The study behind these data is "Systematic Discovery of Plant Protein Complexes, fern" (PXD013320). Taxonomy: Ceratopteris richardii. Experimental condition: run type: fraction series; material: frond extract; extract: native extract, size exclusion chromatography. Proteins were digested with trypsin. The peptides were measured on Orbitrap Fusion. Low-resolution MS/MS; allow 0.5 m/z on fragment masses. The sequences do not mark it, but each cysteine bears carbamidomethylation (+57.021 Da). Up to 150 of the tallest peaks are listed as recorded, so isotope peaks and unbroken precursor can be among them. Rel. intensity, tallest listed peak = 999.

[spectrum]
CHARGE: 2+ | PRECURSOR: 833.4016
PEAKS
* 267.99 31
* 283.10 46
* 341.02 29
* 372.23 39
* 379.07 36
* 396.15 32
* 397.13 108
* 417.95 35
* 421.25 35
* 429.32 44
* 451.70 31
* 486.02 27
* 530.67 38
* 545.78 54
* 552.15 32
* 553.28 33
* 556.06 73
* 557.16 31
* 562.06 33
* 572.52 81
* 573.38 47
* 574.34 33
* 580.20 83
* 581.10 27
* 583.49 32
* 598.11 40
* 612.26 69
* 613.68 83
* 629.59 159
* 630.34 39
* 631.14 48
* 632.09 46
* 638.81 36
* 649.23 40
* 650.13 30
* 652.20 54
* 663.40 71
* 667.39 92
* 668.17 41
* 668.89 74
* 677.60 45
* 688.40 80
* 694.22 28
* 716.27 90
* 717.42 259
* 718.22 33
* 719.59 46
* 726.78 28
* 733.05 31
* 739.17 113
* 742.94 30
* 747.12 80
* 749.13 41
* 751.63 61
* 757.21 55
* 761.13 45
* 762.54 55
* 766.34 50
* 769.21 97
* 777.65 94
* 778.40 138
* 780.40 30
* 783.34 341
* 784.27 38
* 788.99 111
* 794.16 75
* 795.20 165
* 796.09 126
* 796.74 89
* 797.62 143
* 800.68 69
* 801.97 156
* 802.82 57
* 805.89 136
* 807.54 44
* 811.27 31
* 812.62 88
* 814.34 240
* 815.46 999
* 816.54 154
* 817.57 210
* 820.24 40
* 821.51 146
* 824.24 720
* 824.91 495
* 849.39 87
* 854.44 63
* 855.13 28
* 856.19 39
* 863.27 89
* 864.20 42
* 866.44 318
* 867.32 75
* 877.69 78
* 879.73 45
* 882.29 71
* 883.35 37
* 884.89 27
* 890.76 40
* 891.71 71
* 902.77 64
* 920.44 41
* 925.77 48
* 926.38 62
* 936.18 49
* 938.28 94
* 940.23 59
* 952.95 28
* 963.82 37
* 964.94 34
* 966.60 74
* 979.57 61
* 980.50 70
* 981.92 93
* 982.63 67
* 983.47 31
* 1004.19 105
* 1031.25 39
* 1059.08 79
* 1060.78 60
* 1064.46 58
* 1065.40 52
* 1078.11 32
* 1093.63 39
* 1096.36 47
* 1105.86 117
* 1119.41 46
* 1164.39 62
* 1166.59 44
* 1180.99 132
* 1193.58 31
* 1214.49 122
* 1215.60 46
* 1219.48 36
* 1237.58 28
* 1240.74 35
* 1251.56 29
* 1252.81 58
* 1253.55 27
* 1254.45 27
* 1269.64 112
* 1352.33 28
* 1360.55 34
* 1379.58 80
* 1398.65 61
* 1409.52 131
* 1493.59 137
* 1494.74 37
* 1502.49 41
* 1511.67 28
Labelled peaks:
- 397.13: y3 +QLH
- 553.28: y5 +GV
- 667.39: y6 +N
- 795.20: y7 +Q
- 866.44: y8 +A
- 979.57: y9 +L
- 1093.63: y10 +N
- 1409.52: y14
- 1269.64: b13
- 778.40: y7-17
- 849.39: y8-17
- 783.34: b8-17
- 854.44: b9-17
- 1251.56: b13-18
- 1379.58: b14-18
- 1493.59: b15-17
- 824.24: precursor-18^2
- 784.27: b8-17 isotope
- 867.32: y8 isotope
- 1494.74: b15-17 isotope
Possible sequences:
- QQGGDSNLAQNGVQLH [firm]
PTMs: none
Precursor mass error: +1.2 ppm
Bond coverage: 8 of 15
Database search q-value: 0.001
Measured neutral mass: 1664.789 Da
Specificity: one end was not made by the enzyme
Order not fixed by the main ion series: G3-S6, G12-V13, Q14-H16